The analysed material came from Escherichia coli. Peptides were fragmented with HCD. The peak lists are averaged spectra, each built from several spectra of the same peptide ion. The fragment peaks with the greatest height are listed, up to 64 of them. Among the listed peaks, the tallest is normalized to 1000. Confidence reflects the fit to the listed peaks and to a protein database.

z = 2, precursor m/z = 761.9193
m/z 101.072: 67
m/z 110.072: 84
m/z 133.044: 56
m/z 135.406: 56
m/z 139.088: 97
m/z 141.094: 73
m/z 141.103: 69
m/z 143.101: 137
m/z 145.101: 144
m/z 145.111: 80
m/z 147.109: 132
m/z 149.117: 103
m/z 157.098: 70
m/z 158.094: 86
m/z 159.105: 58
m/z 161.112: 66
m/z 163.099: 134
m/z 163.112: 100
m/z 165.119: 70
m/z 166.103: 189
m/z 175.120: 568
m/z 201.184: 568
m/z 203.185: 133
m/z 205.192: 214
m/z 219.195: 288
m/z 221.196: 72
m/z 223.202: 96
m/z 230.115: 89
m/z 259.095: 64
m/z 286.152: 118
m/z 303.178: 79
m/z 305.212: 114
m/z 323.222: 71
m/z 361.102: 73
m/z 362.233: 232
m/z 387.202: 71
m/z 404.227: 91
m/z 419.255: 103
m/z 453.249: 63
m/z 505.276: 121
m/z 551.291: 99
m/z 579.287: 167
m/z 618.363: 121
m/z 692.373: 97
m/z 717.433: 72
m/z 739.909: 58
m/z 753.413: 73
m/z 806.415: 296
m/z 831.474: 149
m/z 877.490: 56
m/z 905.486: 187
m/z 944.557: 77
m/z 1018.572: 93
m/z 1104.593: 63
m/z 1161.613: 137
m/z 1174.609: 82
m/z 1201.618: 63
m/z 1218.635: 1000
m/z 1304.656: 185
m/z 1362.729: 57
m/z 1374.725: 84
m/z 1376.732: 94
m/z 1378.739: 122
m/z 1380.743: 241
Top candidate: [iTRAQ8plex]-GGC[Carbamidomethyl]INVLTTQR
Assignment confidence: firm, 99%
Not ruled out: none found
PTMs: an iTRAQ 8-plex tag on the N-terminus and carbamidomethylation on C3 | Chemical formula: C56[13C]7H111N20[15N]O20S | Calculated monoisotopic mass: 1521.8240 Da | Bonds covered: 10 of 10 | Organism: Escherichia coli
Peaks accounted for: [(101.072, "immonium Q"), (133.044, "immonium C(cam)"), (158.094, "y1-NH3"), (175.120, "y1"), (286.152, "y2-NH3"), (303.178, "y2"), (305.212, "cleaved tag"), (362.233, "b1"), (387.202, "y3-NH3"), (404.227, "y3"), (419.255, "b2"), (505.276, "y4"), (551.291, "a3"), (579.287, "b3"), (618.363, "y5"), (692.373, "b4"), (717.433, "y6"), (753.413, "parent-NH3²⁺"), (806.415, "b5"), (831.474, "y7"), (877.490, "a6"), (905.486, "b6"), (944.557, "y8"), (1018.572, "b7"), (1104.593, "y9"), (1161.613, "y10")]